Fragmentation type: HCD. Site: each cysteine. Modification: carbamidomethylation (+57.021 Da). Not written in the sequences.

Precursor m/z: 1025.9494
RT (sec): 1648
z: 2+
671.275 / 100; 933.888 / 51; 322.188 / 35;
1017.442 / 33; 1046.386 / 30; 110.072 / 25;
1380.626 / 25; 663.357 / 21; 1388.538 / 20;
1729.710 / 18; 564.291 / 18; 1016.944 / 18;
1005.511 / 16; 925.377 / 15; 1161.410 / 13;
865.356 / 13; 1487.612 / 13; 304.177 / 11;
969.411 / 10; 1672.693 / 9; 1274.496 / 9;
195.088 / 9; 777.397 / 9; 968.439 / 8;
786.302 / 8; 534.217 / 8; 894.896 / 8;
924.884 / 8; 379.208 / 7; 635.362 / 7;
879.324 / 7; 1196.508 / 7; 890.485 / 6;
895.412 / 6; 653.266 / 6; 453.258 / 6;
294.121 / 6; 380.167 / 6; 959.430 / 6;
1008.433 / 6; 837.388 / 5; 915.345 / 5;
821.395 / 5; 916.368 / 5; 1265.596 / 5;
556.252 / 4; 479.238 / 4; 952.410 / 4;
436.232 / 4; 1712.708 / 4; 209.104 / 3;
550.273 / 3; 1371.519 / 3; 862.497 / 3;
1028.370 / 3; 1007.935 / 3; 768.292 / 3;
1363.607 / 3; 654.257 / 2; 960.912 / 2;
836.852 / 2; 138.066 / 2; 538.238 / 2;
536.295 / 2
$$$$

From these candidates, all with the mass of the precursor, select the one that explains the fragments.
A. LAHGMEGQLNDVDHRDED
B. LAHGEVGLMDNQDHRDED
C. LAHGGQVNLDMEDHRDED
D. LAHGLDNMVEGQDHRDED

Option C. Matched fragment ions of the b and y series: 16 for A, 16 for B, 27 for C and 16 for D.

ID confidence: 0.99
Annotated peaks: 110.072 H immonium | 195.088 internal HG | 209.104 internal AH | 304.177 b3-18 | 322.188 b3 | 379.208 b4 | 380.167 internal HGGQ | 436.232 b5 | 534.217 y4 | 536.295 a6 | 538.238 internal EDHR | 564.291 b6 | 635.362 a7 | 653.266 y5-18 | 654.257 y5-17 | 663.357 b7 | 671.275 y5 | 768.292 y6-18 | 777.397 b8 | 786.302 y6 | 836.852 y14^2 | 837.388 b15^2 | 865.356 y15^2 | 890.485 b9 | 915.345 y7 | 924.884 y16-18^2 | 925.377 y16-17^2 | 933.888 y16^2 | 959.430 b17^2 | 969.411 y17^2 | 1005.511 b10 | 1016.944 precursor-18^2 | 1017.442 precursor-17^2 | 1028.370 y8-18 | 1046.386 y8 | 1161.410 y9 | 1265.596 b12 | 1274.496 y10 | 1363.607 b13-17 | 1371.519 y11-17 | 1380.626 b13 | 1388.538 y11 | 1487.612 y12 | 1672.693 y14 | 1729.710 y15